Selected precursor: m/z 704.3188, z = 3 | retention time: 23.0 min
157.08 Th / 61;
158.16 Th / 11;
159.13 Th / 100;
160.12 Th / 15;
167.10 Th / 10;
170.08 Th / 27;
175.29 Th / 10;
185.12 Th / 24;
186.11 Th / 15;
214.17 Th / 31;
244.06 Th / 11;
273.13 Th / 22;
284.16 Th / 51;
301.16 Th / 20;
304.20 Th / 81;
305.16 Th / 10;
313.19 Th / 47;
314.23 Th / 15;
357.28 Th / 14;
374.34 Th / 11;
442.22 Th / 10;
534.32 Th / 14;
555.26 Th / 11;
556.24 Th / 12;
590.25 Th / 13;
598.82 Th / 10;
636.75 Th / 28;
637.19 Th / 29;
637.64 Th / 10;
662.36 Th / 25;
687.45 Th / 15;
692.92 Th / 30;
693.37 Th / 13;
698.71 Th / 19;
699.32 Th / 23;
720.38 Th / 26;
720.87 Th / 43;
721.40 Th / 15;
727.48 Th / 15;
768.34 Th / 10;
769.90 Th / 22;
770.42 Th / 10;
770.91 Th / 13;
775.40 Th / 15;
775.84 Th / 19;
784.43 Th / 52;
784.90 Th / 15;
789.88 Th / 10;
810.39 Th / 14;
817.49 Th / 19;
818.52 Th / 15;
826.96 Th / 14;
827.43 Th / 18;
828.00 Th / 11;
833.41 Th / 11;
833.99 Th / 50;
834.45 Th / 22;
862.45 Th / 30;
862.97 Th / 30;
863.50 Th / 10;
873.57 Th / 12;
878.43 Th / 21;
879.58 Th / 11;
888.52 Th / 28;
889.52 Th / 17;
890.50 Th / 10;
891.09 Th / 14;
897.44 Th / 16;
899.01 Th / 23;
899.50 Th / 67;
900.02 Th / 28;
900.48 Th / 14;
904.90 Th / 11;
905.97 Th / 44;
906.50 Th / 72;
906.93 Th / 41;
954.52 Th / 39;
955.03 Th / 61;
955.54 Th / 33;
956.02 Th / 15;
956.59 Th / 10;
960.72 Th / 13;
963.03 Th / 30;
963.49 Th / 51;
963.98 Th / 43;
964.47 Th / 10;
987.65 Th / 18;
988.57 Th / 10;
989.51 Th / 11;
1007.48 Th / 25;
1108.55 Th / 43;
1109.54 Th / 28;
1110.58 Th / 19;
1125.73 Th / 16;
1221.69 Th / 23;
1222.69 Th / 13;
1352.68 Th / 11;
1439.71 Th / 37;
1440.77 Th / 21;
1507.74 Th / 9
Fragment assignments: {"y1-H2O": 157.08, "immonium W": 159.13, "y1": 175.29, "a2": 273.13, "b2-NH3": 284.16, "b2": 301.16, "y2": 304.20, "b4-NH3": 442.22, "y4": 534.32, "b5-NH3": 556.24, "y5": 662.36, "prec-H2O³⁺": 698.71, "y12²⁺": 720.38, "y13²⁺": 769.90, "y14²⁺": 826.96, "y15²⁺": 862.45, "y7": 878.43, "y7 M+1": 879.58, "y16²⁺": 905.97, "y17²⁺": 963.03, "y8-H2O": 989.51, "y8": 1007.48, "y9": 1108.55, "y9 M+1": 1109.54, "y10": 1221.69, "y10 M+1": 1222.69, "y11": 1352.68, "y12": 1439.71, "y12 M+1": 1440.77}
Likeliest peptide: WNSANVSMLTETDKDDER
Match probability: 0.99
Modifications: none | Calculated monoisotopic mass: 2109.9273 Da | Error: +3.4 ppm | Explained intensity: 35% | Bond coverage: 15 of 17 | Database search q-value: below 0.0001 | Organism: Nitrosopumilus maritimus | Order not fixed by the main ion series: T12-D13

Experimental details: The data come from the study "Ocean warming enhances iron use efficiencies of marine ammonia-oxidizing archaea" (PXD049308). The sample was sourced from Nitrosopumilus maritimus SCM1. The sample: strain: SCM1; material: whole cells; medium: trace metal clean medium with 1 mM ammonia. Protease used: trypsin. Measured on Orbitrap Fusion. Fragment masses are of low resolution, good to about 0.5 m/z.